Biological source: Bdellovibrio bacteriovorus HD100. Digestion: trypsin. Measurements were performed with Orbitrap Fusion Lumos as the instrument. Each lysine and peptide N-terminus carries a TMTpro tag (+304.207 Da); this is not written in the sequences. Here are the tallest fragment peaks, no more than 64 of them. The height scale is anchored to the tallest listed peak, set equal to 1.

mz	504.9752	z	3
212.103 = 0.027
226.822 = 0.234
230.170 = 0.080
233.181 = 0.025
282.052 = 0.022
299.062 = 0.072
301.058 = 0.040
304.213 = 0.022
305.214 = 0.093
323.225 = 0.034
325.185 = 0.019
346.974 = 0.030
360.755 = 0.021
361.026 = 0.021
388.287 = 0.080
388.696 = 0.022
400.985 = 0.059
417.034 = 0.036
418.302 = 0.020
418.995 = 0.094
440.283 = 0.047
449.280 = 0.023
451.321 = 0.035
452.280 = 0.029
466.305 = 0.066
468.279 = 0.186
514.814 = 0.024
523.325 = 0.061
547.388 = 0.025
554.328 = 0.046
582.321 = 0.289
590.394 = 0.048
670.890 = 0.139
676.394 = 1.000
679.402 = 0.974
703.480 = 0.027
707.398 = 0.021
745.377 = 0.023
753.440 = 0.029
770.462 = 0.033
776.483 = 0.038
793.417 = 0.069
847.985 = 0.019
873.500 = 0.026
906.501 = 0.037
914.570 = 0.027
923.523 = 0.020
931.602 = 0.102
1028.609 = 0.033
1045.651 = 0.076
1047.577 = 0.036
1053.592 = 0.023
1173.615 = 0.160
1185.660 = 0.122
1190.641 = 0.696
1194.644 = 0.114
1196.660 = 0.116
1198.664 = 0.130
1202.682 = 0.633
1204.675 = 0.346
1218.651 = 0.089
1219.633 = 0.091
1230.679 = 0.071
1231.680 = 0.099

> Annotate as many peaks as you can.
304.213	y2++
360.755	y3++
931.602	y5+
466.305	y5++
1045.651	y6+
523.325	y6++
468.279	b1+
582.321	b2+
793.417	b4+
906.501	b5+
590.394	y2-NH3+
703.480	y3-NH3+
914.570	y5-NH3+
1028.609	y6-NH3+
514.814	y6-NH3++
440.283	a1+
554.328	a2+
305.214	cleaved tag

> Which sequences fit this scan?
YNPNLKR (0.98)

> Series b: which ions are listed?
b1, b2, b4 and b5.

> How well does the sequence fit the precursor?
The calculated m/z is 504.9763, so the error is -2.1 ppm.

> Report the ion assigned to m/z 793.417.
The ion b4+ accounts for m/z 793.417: the first 4 residues (YNPN), charge 1+.